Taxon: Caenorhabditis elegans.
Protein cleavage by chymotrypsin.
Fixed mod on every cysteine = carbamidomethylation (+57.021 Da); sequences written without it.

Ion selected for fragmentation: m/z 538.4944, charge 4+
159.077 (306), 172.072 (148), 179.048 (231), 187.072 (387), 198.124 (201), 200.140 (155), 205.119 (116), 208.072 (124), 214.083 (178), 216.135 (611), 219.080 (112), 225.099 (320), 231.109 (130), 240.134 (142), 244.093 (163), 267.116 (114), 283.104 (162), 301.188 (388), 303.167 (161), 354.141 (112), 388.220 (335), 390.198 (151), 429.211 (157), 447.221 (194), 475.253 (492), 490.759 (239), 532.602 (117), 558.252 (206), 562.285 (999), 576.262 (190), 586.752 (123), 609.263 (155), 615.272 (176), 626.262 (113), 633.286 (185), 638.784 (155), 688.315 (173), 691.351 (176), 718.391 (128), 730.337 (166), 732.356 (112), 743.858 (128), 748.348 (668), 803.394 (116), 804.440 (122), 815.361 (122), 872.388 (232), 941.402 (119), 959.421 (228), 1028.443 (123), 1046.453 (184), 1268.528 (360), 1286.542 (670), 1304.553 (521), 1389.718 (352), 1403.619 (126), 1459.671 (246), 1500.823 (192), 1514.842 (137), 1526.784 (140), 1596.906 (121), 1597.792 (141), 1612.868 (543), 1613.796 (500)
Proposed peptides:
  GGGSSSGGHKSSSSGSVGESSSKGP (confidence 90%)
Modifications: none; Precursor error: +0.6 ppm; Bond coverage: 8 of 24; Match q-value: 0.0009; Protein: Keratin, type I cytoskeletal 10 (KRT10, P13645); Location: 558-582; Precursor neutral mass: 2149.948 Da; Termini: one end was not made by the enzyme; Order not fixed by the main ion series: S4-G15, G18-E19, K23-P25
Matched peaks: 172.07 is b3; 301.19 is y3; 303.17 is KSS internal; 388.22 is y4; 390.20 is KSSS internal; 475.25 is y5; 562.29 is y6; 609.26 is b15^2; 730.34 is y8-18; 748.35 is y8; 1286.54 is b16-18; 1304.55 is b16; 1403.62 is b17